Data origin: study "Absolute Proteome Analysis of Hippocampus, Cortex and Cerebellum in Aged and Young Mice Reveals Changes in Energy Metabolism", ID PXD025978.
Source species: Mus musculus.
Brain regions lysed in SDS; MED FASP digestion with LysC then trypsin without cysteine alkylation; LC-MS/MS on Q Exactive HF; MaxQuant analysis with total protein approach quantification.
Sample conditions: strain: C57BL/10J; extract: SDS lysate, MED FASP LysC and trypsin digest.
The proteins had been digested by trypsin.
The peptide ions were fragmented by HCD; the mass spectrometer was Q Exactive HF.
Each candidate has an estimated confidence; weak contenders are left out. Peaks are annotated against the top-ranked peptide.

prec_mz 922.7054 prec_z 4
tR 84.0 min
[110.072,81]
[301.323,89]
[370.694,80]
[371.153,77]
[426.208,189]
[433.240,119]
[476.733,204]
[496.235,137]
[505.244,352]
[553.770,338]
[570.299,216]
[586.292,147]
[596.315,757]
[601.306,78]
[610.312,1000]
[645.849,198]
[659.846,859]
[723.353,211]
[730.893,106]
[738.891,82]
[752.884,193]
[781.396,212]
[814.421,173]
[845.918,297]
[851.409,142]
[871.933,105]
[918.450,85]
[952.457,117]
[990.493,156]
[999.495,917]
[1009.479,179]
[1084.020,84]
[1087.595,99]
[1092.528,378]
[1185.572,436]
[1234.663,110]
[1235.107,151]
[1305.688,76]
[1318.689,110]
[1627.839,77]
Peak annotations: 610.312 is b(12) 2+, 999.495 is y(18) 2+, 659.846 is b(13) 2+, 1185.572 is y(21) 2+, 1092.528 is y(20) 2+, 505.244 is b(10) 2+, 553.770 is b(11) 2+, 845.918 is b(16) 2+, 570.299 is y(5), 781.396 is b(15) 2+, 723.353 is b(7), 476.733 is b(9) 2+, 752.884 is b(14) 2+, 426.208 is b(8) 2+, 1009.479 is b(10), 814.421 is y(14) 2+, 990.493 is y(18)-H2O 2+, 1235.107 is y(22) 2+, 586.292 is b(6), 851.409 is b(8), 496.235 is b(10)-H2O 2+, 433.240 is y(4), 952.457 is b(9), 1234.663 is y(10), 1318.689 is b(13), 871.933 is y(15) 2+, 1087.595 is y(9), 918.450 is precursor-NH3 4+, 1084.020 is y(20)-NH3 2+, 110.072 is imm. H, 601.306 is b(12)-H2O 2+, 371.153 is int(PGTN(deam)), 1627.839 is y(14), 1305.688 is y(11)
Top candidate: SGARVDHQTGPIVWGEPGTN(deam)GQHAFYQLIHQGTK (0.98)
Modifications: deamidation on N20
Molecular formula: C163H243N49O50
Backbone bonds with an ion: 18 of 33
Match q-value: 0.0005
Protein: Glucose-6-phosphate isomerase (Gpi, P06745)
Taxon: Mus musculus
Precursor neutral mass: 3686.792 Da
Order not fixed by the main ion series: S1-D6, P17-T19, G21-H23, Y26-I29, Q31-K34